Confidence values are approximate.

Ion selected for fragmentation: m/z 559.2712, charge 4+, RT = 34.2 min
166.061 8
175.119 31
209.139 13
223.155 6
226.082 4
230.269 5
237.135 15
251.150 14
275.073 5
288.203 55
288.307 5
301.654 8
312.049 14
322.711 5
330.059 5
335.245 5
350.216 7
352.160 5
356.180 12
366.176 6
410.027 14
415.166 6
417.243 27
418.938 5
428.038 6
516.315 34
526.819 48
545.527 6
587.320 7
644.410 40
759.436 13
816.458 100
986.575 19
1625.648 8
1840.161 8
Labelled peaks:
* 175.119 = y1
* 288.203 = y2
* 417.243 = y3
* 516.315 = y4
* 644.410 = y5
* 322.711 = y5++
* 759.436 = y6
* 816.458 = y7
* 986.575 = y9
* 251.150 = b2
* 350.216 = b3
* 301.654 = b5++
* 366.176 = b6++
* 223.155 = a2
* 209.139 = internal HV-CO
* 237.135 = internal HV
* 352.160 = internal VHD
Sequence: LHVHDENNEC(cam)GIGDKVEIR
Confidence: very strong, 99%
Lower-ranked matches: none in contention
Theoretical neutral mass: 2233.0546 Da
Error: +0.5 ppm
Share of listed intensity explained: 70%
Bonds covered: 12 of 18
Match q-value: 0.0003

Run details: Phosphopeptide enrichment by HAMMOC; proteomics LC-MS/MS processed with MaxQuant. The enzyme used for digestion was trypsin.